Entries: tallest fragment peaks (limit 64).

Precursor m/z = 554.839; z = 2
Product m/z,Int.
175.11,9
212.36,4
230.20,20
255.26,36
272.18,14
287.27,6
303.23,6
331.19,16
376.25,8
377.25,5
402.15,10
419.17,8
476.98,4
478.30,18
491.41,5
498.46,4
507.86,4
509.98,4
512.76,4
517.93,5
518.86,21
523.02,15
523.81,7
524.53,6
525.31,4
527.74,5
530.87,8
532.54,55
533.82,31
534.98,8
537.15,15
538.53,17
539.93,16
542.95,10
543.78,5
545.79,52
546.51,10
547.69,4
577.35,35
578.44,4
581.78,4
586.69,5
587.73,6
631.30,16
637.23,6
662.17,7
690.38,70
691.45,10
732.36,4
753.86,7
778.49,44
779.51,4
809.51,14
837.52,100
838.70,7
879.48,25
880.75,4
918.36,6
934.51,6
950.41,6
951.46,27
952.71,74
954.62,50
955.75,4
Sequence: (tmt)-TFVLFPR (confidence 99%)
Modified residues: a TMT 6/10/11-plex tag on the N-terminus; Molecular formula: C52[13C]4H86N11[15N]O11; Matched intensity: 49%; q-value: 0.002; Measured neutral mass: 1107.663 Da; Peptide ends: one end was not made by the enzyme; Order not fixed by the main ion series: none
Peak annotations: y1 (175.11) | y2 (272.18) | y3 (419.17) | y4 (532.54) | y5 (631.30) | y6 (778.49) | b1 (331.19) | b2 (478.30) | b3 (577.35) | b4 (690.38) | b5 (837.52) | b6 (934.51) | y3-NH3 (402.15) | a1 (303.23) | a5 (809.51) | prec-H2O++ (545.79) | b3 iso1 (578.44) | b4 iso1 (691.45) | y6 iso1 (779.51) | b5 iso1 (838.70)

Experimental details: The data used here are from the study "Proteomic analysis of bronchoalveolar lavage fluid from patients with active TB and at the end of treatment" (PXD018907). Sample source (organism): Homo sapiens. Experimental condition: material: bronchoalveolar lavage fluid supernatant; mixed groups: active TB pretreatment and end of treatment in one TMT set; extract: albumin and IgG depleted, C18 StageTip fractionated peptides; fraction: fraction 9. The digest was prepared with trypsin. Acquisition details: instrument Orbitrap Fusion Lumos, fragmentation CID. Expect fragment mass errors of up to 0.5 m/z.